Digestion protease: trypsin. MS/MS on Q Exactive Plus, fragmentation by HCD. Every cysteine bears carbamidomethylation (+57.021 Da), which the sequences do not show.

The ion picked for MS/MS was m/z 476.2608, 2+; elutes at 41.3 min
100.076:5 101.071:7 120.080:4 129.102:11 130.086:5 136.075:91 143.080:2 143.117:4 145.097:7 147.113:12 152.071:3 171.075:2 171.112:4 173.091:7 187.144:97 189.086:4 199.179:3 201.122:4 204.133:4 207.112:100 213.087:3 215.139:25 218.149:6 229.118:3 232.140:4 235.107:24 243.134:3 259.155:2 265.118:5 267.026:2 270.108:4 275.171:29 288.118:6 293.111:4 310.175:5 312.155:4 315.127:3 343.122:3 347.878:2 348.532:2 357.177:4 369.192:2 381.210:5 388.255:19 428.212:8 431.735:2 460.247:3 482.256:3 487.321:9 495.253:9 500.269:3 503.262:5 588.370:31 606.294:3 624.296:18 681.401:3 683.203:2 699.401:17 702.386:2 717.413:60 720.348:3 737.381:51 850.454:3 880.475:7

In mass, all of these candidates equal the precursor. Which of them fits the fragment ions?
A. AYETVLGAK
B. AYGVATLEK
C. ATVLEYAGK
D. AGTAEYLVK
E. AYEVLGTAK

A, AYETVLGAK.

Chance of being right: 99%
Annotation: 147.113 is y1+; 218.149 is y2+; 275.171 is y3+; 388.255 is y4+; 487.321 is y5+; 588.370 is y6+; 717.413 is y7+; 880.475 is y8+; 235.107 is b2+; 129.102 is y1-H2O+; 130.086 is y1-NH3+; 201.122 is y2-NH3+; 699.401 is y7-H2O+; 431.735 is y8-H2O++; 207.112 is a2+; 143.117 is internal LG-CO; 171.112 is internal LG; 265.118 is internal YE-CO; 293.111 is internal YE; 136.075 is immonium Y